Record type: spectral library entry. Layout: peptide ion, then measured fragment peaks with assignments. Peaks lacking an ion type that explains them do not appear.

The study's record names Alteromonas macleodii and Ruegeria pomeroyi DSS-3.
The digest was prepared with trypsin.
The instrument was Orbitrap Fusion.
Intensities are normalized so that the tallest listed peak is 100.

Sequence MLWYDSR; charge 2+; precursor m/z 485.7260
158.092 6 y1-NH3
159.091 40 imm(W)
175.119 16 y1
217.137 84 a2
245.129 12 b2
262.151 100 y2
272.175 3 internal LW-CO
300.170 4 internal LW
355.150 10 y5-NH3++
360.151 4 y3-NH3
377.177 11 y3
523.214 3 y4-NH3
540.241 28 y4
709.297 5 b5
726.319 67 y5
839.404 15 y6
Chance of being right: 99%

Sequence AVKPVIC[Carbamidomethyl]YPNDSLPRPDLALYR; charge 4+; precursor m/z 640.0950
169.133 10 internal PV-CO
171.113 7 b2
175.119 21 y1
197.128 17 internal PV
310.212 16 internal PVI
327.130 9 internal PND
438.307 8 internal KPVI
470.243 8 internal PVIC[Carbamidomethyl]
495.328 9 b5
542.957 15 y14+++
550.813 18 y9++
607.358 7 y10++
608.417 14 b6
635.387 20 y5
650.871 41 y11++
708.385 17 y12++
765.406 30 y13++
768.441 13 b7
805.423 13 y14-NH3++
813.932 100 y14++
847.467 8 y7
895.462 12 y15++
1083.591 9 y9-NH3
Chance of being right: 99%

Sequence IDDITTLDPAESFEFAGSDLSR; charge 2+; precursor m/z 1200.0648
175.119 5 y1
201.123 9 a2
215.139 5 internal IT
229.118 9 b2
298.139 5 internal PAE
330.166 8 internal DIT
344.145 44 b3
375.234 16 y3
429.232 12 a4
431.213 8 internal DITT
445.192 10 internal DDIT
457.229 10 b4
540.266 7 b5-H2O
558.277 5 b5
634.314 12 y6
641.313 14 b6-H2O
659.323 7 b6
705.351 10 y7
852.418 13 y8
981.459 7 y9
1128.528 7 y10
1215.563 16 y11
1344.603 7 y12
1415.645 5 y13
1494.681 5 y14-H2O
1495.680 6 y14-NH3
1512.694 100 y14
1610.702 4 y15-NH3
1627.725 35 y15
1740.804 10 y16
1841.854 10 y17
1942.908 6 y18
1943.902 8 y18 M+1
Chance of being right: 99%

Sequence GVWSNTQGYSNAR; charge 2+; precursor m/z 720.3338
159.092 100 imm(W)
175.119 39 y1
186.087 29 internal QG
447.231 13 y4
610.292 9 y5
667.319 45 y6
711.320 13 precursor-H2O++
711.832 9 precursor-NH3++
778.350 10 y7-NH3
795.378 20 y7
896.418 26 y8
1010.459 29 y9
1080.474 12 b10
1097.500 44 y10
1283.587 9 y11
Chance of being right: 99%